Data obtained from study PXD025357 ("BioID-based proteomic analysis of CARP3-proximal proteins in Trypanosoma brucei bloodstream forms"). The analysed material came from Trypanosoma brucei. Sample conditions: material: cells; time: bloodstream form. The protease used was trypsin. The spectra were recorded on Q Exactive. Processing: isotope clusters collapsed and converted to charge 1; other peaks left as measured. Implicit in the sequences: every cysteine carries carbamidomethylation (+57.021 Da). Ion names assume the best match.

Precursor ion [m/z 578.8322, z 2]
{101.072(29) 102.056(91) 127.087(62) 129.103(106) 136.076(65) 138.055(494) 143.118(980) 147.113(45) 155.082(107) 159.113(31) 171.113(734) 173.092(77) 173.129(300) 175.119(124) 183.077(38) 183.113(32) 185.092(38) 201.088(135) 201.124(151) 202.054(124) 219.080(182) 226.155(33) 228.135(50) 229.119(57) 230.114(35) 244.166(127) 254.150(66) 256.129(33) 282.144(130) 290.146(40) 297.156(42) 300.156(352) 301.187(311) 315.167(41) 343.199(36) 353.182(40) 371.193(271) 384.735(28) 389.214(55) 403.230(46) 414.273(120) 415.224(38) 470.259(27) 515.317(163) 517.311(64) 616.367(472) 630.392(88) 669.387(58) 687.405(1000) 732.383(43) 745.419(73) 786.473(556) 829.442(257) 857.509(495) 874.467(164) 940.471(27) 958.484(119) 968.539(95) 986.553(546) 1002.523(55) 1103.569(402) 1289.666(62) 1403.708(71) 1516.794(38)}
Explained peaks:
y1	147.113
y2	244.166
y3	301.187
y4	414.273
y5	515.317
y6	616.367
y7	687.405
y8	786.473
y9	857.509
y10	986.553
b2	171.113
b3	300.156
b4	371.193
b5	470.259
y1-H2O	129.103
y2-H2O	226.155
y8-H2O++	384.735
y10-H2O	968.539
b3-H2O	282.144
b4-H2O	353.182
a2	143.118
a4	343.199
GP-CO internal	127.087
GP internal	155.082
AT internal	173.092
EA-H2O internal	183.077
EA internal	201.088
VE-CO internal	201.124
VE internal	229.119
Imm-E	102.056
Proposed peptide: AVEAVATTLGPK (prob. 0.99)
Modifications: none
Error: -0.1 ppm
Explained intensity: 69%
Backbone bonds with an ion: 10 of 11
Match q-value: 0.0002
Protein: Chaperonin HSP60, mitochondrial (HSP60, Q37683)
Organism: Trypanosoma brucei